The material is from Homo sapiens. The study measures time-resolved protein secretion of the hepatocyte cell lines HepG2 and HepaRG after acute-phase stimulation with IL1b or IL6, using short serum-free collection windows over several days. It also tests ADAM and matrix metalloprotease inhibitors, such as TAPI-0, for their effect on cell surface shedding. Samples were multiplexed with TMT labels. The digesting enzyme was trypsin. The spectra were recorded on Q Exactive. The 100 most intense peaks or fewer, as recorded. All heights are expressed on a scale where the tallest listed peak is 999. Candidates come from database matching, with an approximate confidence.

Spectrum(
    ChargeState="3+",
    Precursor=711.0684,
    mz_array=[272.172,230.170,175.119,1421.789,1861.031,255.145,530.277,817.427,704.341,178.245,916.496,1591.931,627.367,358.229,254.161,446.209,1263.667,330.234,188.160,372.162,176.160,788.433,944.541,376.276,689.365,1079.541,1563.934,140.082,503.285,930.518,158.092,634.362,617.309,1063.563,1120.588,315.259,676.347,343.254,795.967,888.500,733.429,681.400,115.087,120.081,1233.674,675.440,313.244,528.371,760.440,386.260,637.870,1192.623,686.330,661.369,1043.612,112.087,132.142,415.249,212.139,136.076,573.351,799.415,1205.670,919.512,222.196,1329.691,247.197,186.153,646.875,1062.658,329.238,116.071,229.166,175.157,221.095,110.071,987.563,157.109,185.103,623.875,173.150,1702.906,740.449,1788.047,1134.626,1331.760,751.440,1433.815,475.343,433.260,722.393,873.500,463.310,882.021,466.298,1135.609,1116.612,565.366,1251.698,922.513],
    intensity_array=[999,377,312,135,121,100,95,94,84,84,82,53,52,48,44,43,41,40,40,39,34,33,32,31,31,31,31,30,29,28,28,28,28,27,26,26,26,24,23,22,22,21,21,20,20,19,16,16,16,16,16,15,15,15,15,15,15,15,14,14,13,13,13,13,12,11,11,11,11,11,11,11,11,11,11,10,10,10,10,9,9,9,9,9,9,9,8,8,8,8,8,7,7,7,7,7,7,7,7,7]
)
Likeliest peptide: [TMT6plex]-QGDSSLVFGIK[TMT6plex]PGDPR
Estimated confidence: 99%
Chemical formula: C89[13C]8H157N23[15N]2O28
Monoisotopic mass: 2130.1839 Da
Error: -0.2 ppm
Intensity explained: 65%
Bond coverage: 13 of 15
From protein: DNA-directed RNA polymerase I subunit RPA2 (POLR1B, Q9H9Y6)
Position in protein: 787-802
Precursor neutral mass: 2130.183 Da
Order not fixed by the main ion series: P12-D14
Peak labels: 272.172 = y(2) | 230.170 = tag ion | 175.119 = y(1) | 255.145 = y(2)-17 | 530.277 = b(3) | 817.427 = b(6) | 704.341 = b(5) | 916.496 = b(7) | 627.367 = internal-K[TMT6plex]PGD | 358.229 = b(1) | 254.161 = y(2)-18 | 330.234 = a(1) | 930.518 = b(14)^2+ | 158.092 = y(1)-17 | 617.309 = b(4) | 1063.563 = b(8) | 1120.588 = b(9) | 676.347 = a(5) | 795.967 = b(11)^2+ | 888.500 = a(7) | 120.081 = Imm-F | 1233.674 = b(10) | 675.440 = internal-FGIK[TMT6plex] | 528.371 = internal-GIK[TMT6plex] | 686.330 = b(5)-18 | 112.087 = Imm-R-17 | 415.249 = b(2) | 799.415 = b(6)-18 | 1205.670 = a(10) | 157.109 = y(1)-18